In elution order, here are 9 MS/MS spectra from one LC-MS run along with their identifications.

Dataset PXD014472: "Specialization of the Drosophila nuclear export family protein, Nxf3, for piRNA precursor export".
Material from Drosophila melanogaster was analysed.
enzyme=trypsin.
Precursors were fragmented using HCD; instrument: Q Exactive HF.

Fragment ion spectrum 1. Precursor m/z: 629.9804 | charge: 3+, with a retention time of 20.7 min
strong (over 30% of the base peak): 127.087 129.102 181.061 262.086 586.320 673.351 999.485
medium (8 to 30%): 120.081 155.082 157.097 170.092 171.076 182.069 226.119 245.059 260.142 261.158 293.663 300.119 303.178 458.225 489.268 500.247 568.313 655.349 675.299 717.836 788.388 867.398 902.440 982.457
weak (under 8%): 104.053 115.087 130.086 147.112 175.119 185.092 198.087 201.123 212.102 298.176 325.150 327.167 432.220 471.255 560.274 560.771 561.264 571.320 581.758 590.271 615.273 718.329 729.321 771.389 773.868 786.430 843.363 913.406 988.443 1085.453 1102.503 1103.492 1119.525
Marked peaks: 147.112: y(1); 489.268: y(5); 586.320: y(6); 293.663: y(6)^2+; 673.351: y(7); 786.430: y(8); 260.142: b(2); 988.443: b(9); 1102.503: b(10); 129.102: y(1)-H2O; 130.086: y(1)-NH3; 471.255: y(5)-H2O; 568.313: y(6)-H2O; 655.349: y(7)-H2O; 1085.453: b(10)-NH3; 298.176: internal-LSP; 327.167: internal-PQT; 615.273: internal-PQTSSN; 104.053: immonium M
Candidate: MKPQTSSNNNLSPPGTSK - 90%
Elemental formula: C77H130N24O29S
Monoisotopic mass: 1886.9156 Da
Species: Drosophila melanogaster
Neutral mass: 1886.919 Da
Order taken from the database: M1-K2, P3-N9, P14-S17

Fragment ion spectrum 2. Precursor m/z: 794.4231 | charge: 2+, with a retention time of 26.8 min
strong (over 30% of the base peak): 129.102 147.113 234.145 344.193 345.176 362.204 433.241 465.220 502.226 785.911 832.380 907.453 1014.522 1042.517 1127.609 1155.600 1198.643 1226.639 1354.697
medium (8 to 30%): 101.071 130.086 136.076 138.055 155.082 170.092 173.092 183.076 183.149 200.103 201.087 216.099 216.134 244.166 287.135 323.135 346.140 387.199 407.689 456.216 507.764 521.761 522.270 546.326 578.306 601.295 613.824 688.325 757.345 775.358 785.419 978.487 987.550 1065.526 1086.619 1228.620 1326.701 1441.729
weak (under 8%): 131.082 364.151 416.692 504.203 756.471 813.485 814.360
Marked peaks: 147.113: y(1); 234.145: y(2); 362.204: y(3); 433.241: y(4); 546.326: y(5); 813.485: y(8); 987.550: y(10); 1086.619: y(11); 387.199: b(3); 502.226: b(4); 601.295: b(5); 688.325: b(6); 775.358: b(7); 832.380: b(8); 416.692: b(8)^2+; 465.220: b(9)^2+; 1042.517: b(10); 521.761: b(10)^2+; 1155.600: b(11); 578.306: b(11)^2+; 1226.639: b(12); 613.824: b(12)^2+; 1354.697: b(13); 1441.729: b(14); 129.102: y(1)-H2O; 130.086: y(1)-NH3; 216.134: y(2)-H2O; 344.193: y(3)-H2O; 345.176: y(3)-NH3; 757.345: b(7)-H2O; 407.689: b(8)-H2O^2+; 456.216: b(9)-H2O^2+; 1014.522: a(10); 1127.609: a(11); 1198.643: a(12); 1326.701: a(13); 785.419: prec-H2O^2+; 785.911: prec-NH3^2+; 155.082: internal-GP; 200.103: internal-AQ; 216.099: internal-QS; 287.135: internal-AQS; 101.071: immonium Q
Candidate: RTEDVSSGPLLAQSK - 99%
Elemental formula: C66H114N20O25
Monoisotopic mass: 1586.8264 Da
Species: Drosophila melanogaster
Neutral mass: 1586.832 Da
Order taken from the database: R1-E3

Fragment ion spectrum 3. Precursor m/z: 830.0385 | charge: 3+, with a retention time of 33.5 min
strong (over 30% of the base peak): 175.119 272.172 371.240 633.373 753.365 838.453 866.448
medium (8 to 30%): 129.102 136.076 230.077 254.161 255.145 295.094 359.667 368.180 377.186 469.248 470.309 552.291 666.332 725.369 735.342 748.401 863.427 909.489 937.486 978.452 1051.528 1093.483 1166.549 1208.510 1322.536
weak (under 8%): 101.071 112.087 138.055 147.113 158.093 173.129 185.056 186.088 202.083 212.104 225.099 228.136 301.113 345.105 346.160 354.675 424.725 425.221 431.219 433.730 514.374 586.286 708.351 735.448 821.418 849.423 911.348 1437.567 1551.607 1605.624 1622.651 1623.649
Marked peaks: 175.119: y(1); 272.172: y(2); 371.240: y(3); 470.309: y(4); 633.373: y(5); 748.401: y(6); 863.427: y(7); 978.452: y(8); 1093.483: y(9); 1208.510: y(10); 1437.567: y(12); 1551.607: y(13); 1622.651: y(14); 254.161: b(2); 552.291: b(5); 666.332: b(6); 753.365: b(7); 377.186: b(7)^2+; 866.448: b(8); 433.730: b(8)^2+; 937.486: b(9); 469.248: b(9)^2+; 1051.528: b(10); 1166.549: b(11); 158.093: y(1)-NH3; 255.145: y(2)-NH3; 1605.624: y(14)-NH3; 368.180: b(7)-H2O^2+; 849.423: b(8)-NH3; 424.725: b(8)-H2O^2+; 725.369: a(7); 838.453: a(8); 909.489: a(9); 186.088: internal-AN; 202.083: internal-SN; 230.077: internal-ND; 301.113: internal-AND; 345.105: internal-DND; 112.087: immonium R-NH3; 136.076: immonium Y; 1623.649: y(14) isotope
Candidate: RPPSNNSIANDNDDDDDYVVPR - 99%
Elemental formula: C101H154N32O42
Monoisotopic mass: 2487.0898 Da
Species: Drosophila melanogaster
Neutral mass: 2487.094 Da
Order taken from the database: R1-P2, P3-N5

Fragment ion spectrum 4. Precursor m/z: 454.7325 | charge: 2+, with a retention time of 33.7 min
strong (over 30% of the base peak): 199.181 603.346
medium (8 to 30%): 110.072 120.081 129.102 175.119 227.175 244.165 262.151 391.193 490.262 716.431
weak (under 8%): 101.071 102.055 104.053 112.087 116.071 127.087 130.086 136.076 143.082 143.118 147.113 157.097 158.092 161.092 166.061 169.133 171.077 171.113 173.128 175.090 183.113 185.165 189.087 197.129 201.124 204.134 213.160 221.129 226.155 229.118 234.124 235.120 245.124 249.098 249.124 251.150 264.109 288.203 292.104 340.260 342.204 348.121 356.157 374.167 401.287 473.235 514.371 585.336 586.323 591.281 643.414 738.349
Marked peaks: 147.113: y(1); 244.165: y(2); 591.281: y(5); 738.349: y(6); 171.113: b(2); 129.102: y(1)-H2O; 130.086: y(1)-NH3; 226.155: y(2)-H2O; 143.118: a(2); 104.053: immonium M; 120.081: immonium F
Candidate: VAFTMDPK - 90%
Elemental formula: C41H65N9O12S
Monoisotopic mass: 907.4473 Da
Neutral mass: 907.450 Da
Order taken from the database: V1-A2, T4-D6

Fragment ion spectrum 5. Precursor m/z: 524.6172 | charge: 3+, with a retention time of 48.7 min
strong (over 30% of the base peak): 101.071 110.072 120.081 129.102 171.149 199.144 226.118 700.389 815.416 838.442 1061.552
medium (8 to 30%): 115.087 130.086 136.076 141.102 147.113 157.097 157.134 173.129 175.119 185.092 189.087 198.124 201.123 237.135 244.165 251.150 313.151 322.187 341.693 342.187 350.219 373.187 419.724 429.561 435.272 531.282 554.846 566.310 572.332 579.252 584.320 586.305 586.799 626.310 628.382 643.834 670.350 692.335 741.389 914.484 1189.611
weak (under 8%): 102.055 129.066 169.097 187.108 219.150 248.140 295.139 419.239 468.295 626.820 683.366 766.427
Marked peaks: 175.119: y(1); 322.187: y(2); 435.272: y(3); 572.332: y(4); 700.389: y(5); 815.416: y(6); 914.484: y(7); 1061.552: y(8); 531.282: y(8)^2+; 1189.611: y(9); 643.834: y(10)^2+; 429.561: y(10)^3+; 199.144: b(2); 683.366: y(5)-NH3; 342.187: y(5)-NH3^2+; 586.305: y(9)-H2O^2+; 586.799: y(9)-NH3^2+; 171.149: a(2); 157.097: internal-SP-CO; 169.097: internal-VS-H2O; 185.092: internal-SP; 187.108: internal-VS; 198.124: internal-PQ-CO; 226.118: internal-PQ; 251.150: internal-HL; 295.139: internal-SPQ-H2O; 313.151: internal-SPQ; 373.187: internal-PQF; 101.071: immonium Q; 110.072: immonium H; 120.081: immonium F
Candidate: VVSPQFVDQHLFR - 99%
Elemental formula: C73H110N20O19
Monoisotopic mass: 1570.8256 Da
Species: Drosophila melanogaster
Neutral mass: 1570.830 Da
Order taken from the database: none

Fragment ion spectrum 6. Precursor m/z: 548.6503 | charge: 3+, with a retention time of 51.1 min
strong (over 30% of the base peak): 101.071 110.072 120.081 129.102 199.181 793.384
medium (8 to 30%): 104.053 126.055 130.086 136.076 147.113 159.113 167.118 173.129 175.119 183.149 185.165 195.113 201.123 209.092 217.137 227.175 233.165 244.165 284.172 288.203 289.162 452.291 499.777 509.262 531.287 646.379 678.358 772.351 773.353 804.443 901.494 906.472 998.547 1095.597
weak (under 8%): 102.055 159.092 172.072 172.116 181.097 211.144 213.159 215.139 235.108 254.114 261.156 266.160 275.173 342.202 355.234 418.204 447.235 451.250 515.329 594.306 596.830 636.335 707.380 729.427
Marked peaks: 147.113: y(1); 284.172: y(2); 447.235: y(3); 594.306: y(4); 804.443: y(6); 901.494: y(7); 451.250: y(7)^2+; 998.547: y(8); 499.777: y(8)^2+; 1095.597: y(9); 596.830: y(10)^2+; 227.175: b(2); 355.234: b(3); 452.291: b(4); 129.102: y(1)-H2O; 130.086: y(1)-NH3; 266.160: y(2)-H2O; 199.181: a(2); 167.118: internal-PP-CO; 183.149: internal-PI-CO; 195.113: internal-PP; 211.144: internal-PI; 101.071: immonium Q; 110.072: immonium H; 120.081: immonium F; 136.076: immonium Y
Candidate: LLQPPPPPPIFYHK - 99%
Elemental formula: C83H122N18O17
Monoisotopic mass: 1642.9235 Da
Neutral mass: 1642.929 Da
Order taken from the database: P9-I10

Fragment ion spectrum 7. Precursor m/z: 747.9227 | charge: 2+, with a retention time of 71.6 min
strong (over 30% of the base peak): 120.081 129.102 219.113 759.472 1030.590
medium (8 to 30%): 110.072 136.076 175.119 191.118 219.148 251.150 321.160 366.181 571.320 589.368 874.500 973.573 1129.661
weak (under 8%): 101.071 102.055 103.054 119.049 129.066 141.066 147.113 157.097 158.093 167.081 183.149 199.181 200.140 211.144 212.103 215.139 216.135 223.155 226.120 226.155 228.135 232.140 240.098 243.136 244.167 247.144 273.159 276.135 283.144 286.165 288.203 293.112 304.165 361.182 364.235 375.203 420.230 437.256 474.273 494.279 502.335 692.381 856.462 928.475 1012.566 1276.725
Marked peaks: 175.119: y(1); 288.203: y(2); 502.335: y(4); 589.368: y(5); 759.472: y(7); 874.500: y(8); 973.573: y(9); 1030.590: y(10); 1129.661: y(11); 1276.725: y(12); 219.113: b(2); 366.181: b(3); 158.093: y(1)-NH3; 191.118: a(2); 129.102: internal-VG-CO; 157.097: internal-VG; 215.139: internal-TL; 219.148: internal-FV-CO; 247.144: internal-FV; 304.165: internal-FVG; 375.203: internal-AFVG; 120.081: immonium F
Candidate: FAFVGVDGISTLIR - 99%
Elemental formula: C70H111N17O19
Monoisotopic mass: 1493.8242 Da
Species: Drosophila melanogaster
Neutral mass: 1493.831 Da
Order taken from the database: F1-A2, G8-I9, T11-L12

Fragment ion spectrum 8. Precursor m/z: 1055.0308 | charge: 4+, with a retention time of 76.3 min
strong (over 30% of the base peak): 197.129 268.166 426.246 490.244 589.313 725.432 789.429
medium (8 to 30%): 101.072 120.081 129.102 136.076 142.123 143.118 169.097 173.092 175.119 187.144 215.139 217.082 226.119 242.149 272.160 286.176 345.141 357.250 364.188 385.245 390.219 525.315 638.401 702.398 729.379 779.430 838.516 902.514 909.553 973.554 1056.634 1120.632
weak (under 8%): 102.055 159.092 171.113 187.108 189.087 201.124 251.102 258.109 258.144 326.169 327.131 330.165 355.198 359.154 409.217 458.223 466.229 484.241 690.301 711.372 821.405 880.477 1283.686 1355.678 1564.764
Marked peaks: 175.119: y(1); 490.244: y(4); 589.313: y(5); 702.398: y(6); 789.429: y(7); 902.514: y(8); 973.554: y(9); 1283.686: y(11); 215.139: b(2); 286.176: b(3); 385.245: b(4); 729.379: b(7); 426.246: y(4)-CH4SO; 525.315: y(5)-CH4SO; 638.401: y(6)-CH4SO; 725.432: y(7)-CH4SO; 838.516: y(8)-CH4SO; 909.553: y(9)-CH4SO; 197.129: b(2)-H2O; 268.166: b(3)-H2O; 711.372: b(7)-H2O; 187.144: a(2); 357.250: a(4); 143.118: internal-AV-CO; 169.097: internal-PA; 171.113: internal-AV; 173.092: internal-TA; 187.108: internal-VS; 189.087: internal-SE-CO; 201.124: internal-LS; 217.082: internal-SE; 242.149: internal-QL; 251.102: internal-SY; 258.109: internal-EQ; 258.144: internal-AVS; 272.160: internal-TAV; 327.131: internal-YY; 345.141: internal-SEQ; 359.154: internal-KDD; 364.188: internal-LSY; 458.223: internal-SEQL; 101.072: immonium Q; 102.055: immonium E; 120.081: immonium F; 136.076: immonium Y
Candidate: LTAVSEQLSYIIQQNHEELTKDDDYYFALSLVPAM[+15.9949]R - 90%
Elemental formula: C188H290N46O62S
Monoisotopic mass: 4216.0674 Da
Neutral mass: 4216.094 Da
Order taken from the database: L1-T2, S5-Q7, L8-Y25, Y26-F27, P33-M35

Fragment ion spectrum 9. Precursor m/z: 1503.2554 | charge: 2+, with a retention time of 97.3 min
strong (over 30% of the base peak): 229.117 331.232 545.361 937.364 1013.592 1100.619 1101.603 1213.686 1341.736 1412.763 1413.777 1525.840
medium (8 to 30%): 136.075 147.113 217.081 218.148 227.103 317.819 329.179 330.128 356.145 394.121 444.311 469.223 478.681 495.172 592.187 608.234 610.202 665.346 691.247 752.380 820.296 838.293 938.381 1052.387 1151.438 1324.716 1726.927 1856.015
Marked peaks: 147.113: y(1); 218.148: y(2); 331.232: y(3); 444.311: y(4); 545.361: y(5); 1013.592: y(9); 1100.619: y(10); 1213.686: y(11); 1341.736: y(12); 1412.763: y(13); 229.117: b(2); 838.293: b(7); 937.364: b(8); 1052.387: b(9); 1324.716: y(12)-NH3; 820.296: b(7)-H2O; 217.081: internal-SE; 227.103: internal-PE; 329.179: internal-QLS; 330.128: internal-DDV; 356.145: internal-PEE; 394.121: internal-YDD; 469.223: internal-PEEI; 136.075: immonium Y; 1413.777: y(13) isotope
Candidate: DLSEYDDVDVESLLAQLSPEEITILAK - 90%
Elemental formula: C132H213N29O50
Monoisotopic mass: 3004.5016 Da
Neutral mass: 3004.496 Da
Order taken from the database: D1-L2, S3-D7, V10-L14, P19-I22